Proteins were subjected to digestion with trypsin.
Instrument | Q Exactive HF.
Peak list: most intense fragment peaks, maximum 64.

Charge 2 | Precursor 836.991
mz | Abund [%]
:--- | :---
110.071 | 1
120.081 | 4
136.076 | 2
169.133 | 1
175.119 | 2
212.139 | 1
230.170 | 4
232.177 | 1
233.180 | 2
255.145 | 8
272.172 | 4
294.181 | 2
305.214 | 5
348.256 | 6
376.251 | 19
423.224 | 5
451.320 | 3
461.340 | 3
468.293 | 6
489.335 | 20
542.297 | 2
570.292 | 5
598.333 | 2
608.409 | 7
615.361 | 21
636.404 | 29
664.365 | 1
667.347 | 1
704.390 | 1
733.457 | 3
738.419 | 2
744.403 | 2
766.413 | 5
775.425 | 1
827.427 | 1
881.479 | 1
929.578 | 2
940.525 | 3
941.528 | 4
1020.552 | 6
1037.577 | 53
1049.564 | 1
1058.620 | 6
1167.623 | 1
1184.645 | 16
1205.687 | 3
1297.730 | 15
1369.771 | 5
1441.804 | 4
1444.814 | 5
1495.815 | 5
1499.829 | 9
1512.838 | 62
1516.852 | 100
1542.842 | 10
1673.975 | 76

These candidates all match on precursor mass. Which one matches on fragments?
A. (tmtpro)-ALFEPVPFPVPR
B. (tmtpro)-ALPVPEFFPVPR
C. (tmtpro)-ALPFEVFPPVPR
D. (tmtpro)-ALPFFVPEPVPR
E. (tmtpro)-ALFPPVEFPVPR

E, (tmtpro)-ALFPPVEFPVPR. Matched b and y ions: 12 for A, 10 for B, 10 for C, 10 for D and 16 for E.

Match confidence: 99%
What each peak is: 120.08 = imm. F, 175.12 = y1, 255.15 = y2-17, 272.17 = y2, 294.18 = internal PPV, 305.21 = cleaved tag, 348.26 = a1, 376.25 = b1, 423.22 = internal PPVE, 461.34 = a2, 468.29 = y4, 489.34 = b2, 570.29 = internal PPVEF, 598.33 = y5-17, 608.41 = a3, 615.36 = y5, 636.40 = b3, 667.35 = internal PPVEFP, 733.46 = b4, 744.40 = y6, 929.58 = b6, 940.53 = y8, 1020.55 = y9-17, 1037.58 = y9, 1058.62 = b7, 1167.62 = y10-17, 1184.65 = y10, 1205.69 = b8, 1297.73 = y11